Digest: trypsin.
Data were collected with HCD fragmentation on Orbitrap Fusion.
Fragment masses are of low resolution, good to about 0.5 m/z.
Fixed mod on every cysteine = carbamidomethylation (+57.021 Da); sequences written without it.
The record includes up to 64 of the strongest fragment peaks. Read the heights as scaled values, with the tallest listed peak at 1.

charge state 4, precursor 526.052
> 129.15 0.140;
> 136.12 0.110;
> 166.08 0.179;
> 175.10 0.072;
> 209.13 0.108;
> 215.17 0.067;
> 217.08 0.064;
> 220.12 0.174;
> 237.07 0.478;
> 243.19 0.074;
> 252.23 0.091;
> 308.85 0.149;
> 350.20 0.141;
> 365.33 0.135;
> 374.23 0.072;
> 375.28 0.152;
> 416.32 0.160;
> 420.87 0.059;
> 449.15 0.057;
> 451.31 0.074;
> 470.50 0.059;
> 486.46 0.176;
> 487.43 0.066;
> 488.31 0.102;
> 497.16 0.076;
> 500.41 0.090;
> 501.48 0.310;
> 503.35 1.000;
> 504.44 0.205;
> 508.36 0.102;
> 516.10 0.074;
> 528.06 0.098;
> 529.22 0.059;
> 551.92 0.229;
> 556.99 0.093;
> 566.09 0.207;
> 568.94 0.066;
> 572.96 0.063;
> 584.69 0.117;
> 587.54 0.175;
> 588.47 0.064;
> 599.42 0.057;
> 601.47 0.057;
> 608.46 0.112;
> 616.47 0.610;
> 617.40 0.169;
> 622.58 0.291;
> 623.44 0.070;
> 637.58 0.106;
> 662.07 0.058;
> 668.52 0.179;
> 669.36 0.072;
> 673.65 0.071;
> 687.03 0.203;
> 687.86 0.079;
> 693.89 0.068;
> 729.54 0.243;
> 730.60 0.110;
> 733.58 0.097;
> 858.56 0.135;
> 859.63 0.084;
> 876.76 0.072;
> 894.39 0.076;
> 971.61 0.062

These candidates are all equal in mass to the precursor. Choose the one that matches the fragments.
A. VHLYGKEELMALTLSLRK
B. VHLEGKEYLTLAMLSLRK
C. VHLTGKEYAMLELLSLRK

C, sequence VHLTGKEYAMLELLSLRK. Count the b and y ions that match: 15 for A, 14 for B and 25 for C.

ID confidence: confident, 99%
Assignments:
| m/z | ion |
|---|---|
| 129.15 | y_1-18 |
| 136.12 | Y immonium |
| 209.13 | a_2 |
| 237.07 | b_2 |
| 252.23 | y_4^2 |
| 308.85 | y_5^2 |
| 350.20 | b_3 |
| 365.33 | y_6^2 |
| 416.32 | y_3 |
| 451.31 | b_4 |
| 500.41 | b_9^2 |
| 503.35 | y_4 |
| 504.44 | y_4+i |
| 508.36 | b_5 |
| 551.92 | y_9^2 |
| 566.09 | b_10^2 |
| 584.69 | y_15^3 |
| 587.54 | y_10^2 |
| 599.42 | y_5-17 |
| 616.47 | y_5 |
| 617.40 | y_5+i |
| 622.58 | b_11^2 or y_16^3 |
| 687.03 | b_12^2 |
| 729.54 | y_6 |
| 730.60 | y_6+i |
| 733.58 | y_12^2 |
| 858.56 | y_7 |
| 859.63 | y_7+i |
| 876.76 | y_15^2 |
| 971.61 | y_8 |